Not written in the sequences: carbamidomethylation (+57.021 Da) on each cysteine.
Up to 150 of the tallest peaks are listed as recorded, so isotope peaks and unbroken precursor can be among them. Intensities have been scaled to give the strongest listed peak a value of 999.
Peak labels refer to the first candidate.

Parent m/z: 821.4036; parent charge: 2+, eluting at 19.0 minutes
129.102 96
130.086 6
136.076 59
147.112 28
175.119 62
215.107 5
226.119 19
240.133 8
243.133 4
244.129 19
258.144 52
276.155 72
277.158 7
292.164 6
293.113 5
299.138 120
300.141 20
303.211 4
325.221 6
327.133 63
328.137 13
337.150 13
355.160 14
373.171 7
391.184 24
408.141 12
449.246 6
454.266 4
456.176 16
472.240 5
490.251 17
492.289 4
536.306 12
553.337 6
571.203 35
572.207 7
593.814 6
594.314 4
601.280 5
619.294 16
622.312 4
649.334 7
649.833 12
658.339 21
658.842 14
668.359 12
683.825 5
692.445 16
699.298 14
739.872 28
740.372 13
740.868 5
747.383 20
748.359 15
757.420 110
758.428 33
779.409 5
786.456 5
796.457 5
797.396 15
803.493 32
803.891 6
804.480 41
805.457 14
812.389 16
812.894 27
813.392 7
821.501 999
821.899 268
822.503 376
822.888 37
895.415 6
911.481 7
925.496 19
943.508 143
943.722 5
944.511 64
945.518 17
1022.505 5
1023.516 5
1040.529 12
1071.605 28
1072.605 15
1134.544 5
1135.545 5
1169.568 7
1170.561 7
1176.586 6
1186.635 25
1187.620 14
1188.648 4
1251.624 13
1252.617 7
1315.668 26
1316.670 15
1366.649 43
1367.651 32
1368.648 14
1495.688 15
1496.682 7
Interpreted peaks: 147.112 (y1), 276.155 (y2), 391.184 (y3), 490.251 (y4), 619.294 (y5), 747.383 (y6), 943.508 (y8), 1071.605 (y9), 536.306 (y9^2), 1186.635 (y10), 593.814 (y10^2), 1315.668 (y11), 658.339 (y11^2), 739.872 (y12^2), 327.133 (b2), 456.176 (b3), 571.203 (b4), 699.298 (b5), 895.415 (b7), 1251.624 (b10), 1366.649 (b11), 683.825 (b11^2), 1495.688 (b12), 748.359 (b12^2), 129.102 (y1-H2O), 130.086 (y1-NH3), 258.144 (y2-H2O), 373.171 (y3-H2O), 472.240 (y4-H2O), 601.280 (y5-H2O), 925.496 (y8-H2O), 649.334 (y11-H2O^2), 649.833 (y11-NH3^2), 1134.544 (b9-H2O), 1135.545 (b9-NH3), 299.138 (a2), 812.389 (prec-H2O^2), 812.894 (prec-NH3^2), 244.129 (int DK), 293.113 (int YE), 325.221 (int KPV), 408.141 (int YED), 454.266 (int PVKE), 553.337 (int PVKEV), 668.359 (int PVKEVD), 136.076 (immonium Y), 277.158 (y2 iso1), 300.141 (a2 iso1), 328.137 (b2 iso1), 572.207 (b4 iso1), 594.314 (y10^2 iso1), 658.842 (y11^2 iso1), 740.372 (y12^2 iso1), 740.868 (y12^2 iso2), 813.392 (prec-NH3^2 iso1), 944.511 (y8 iso1), 945.518 (y8 iso2), 1072.605 (y9 iso1), 1252.617 (b10 iso1), 1316.670 (y11 iso1), 1367.651 (b11 iso1), 1368.648 (b11 iso2), 1496.682 (b12 iso1)
Peptide matches:
#1 YYEDKPVKEVDEK: 99%
Mods: none
Formula: C74H112N16O26
Calculated monoisotopic mass: 1640.7934 Da
Mass error: -0.4 ppm
Bond coverage: 11 of 12
Protein's organism: Nasonia vitripennis
Observed mass: 1640.793 Da

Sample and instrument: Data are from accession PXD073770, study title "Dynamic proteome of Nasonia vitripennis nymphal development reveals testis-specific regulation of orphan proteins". This one is from Nasonia vitripennis. For digestion, trypsin was used. The measurements were made on Q Exactive HF.